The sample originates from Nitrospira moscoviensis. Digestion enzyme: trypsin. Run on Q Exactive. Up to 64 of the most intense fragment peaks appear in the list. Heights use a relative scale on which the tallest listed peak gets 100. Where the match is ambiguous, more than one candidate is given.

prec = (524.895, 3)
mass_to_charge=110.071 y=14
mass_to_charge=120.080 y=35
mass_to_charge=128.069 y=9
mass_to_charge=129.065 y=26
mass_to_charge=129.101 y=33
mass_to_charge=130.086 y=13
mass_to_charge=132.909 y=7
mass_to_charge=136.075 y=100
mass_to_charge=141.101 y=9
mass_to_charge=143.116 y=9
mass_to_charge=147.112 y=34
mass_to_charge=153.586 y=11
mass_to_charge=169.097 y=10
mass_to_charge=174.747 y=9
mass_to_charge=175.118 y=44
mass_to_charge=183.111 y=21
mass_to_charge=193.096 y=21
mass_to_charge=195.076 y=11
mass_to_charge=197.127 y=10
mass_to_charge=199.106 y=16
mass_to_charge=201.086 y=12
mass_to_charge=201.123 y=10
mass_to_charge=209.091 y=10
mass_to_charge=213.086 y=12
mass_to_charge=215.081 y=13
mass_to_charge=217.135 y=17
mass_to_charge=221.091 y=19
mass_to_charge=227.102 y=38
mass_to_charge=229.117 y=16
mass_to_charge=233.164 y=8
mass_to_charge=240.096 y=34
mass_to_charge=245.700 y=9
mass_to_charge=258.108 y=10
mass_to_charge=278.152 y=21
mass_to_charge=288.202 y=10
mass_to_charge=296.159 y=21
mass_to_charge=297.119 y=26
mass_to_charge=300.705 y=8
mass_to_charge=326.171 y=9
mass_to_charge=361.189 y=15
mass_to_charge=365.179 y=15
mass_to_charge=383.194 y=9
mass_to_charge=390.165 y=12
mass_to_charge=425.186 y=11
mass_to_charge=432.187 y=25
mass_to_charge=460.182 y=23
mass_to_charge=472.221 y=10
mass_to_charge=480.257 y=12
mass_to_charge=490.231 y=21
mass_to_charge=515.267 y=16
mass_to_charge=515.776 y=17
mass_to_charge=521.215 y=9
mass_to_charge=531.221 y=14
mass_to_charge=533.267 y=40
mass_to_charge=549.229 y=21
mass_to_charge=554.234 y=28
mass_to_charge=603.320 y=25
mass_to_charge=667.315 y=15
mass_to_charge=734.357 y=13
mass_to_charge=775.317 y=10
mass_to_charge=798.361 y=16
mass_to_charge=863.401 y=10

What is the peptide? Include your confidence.
EQGYAPEMIEM(+15.99)MK - strong; or EQGYAPEMIEMM(+15.99)K - very weak
Localization is not certain.

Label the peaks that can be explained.
129.101: y1-H2O, 130.086: y1-NH3, 136.075: immonium Y, 147.112: y1, 240.096: b2-H2O, 258.108: b2, 278.152: y2, 297.119: b3-H2O, 361.189: y3-CH4SO, 390.165: internal IEM(+15.99), 425.186: y3, 460.182: b4-H2O, 490.231: y4-CH4SO, 531.221: b5-H2O, 549.229: b5, 554.234: y4, 603.320: y5-CH4SO, 667.315: y5, 734.357: y6-CH4SO, 775.317: b7, 798.361: y6, 863.401: y7-CH4SO

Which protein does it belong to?
Putative Nitrite oxidoreductase, alpha subunit (NITMOv2_4033, A0A0K2GIJ5), residues 203 to 215 (not unique: other genes encoding it, 4).

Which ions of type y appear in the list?
y1, y2, y3, y4, y5 and y6.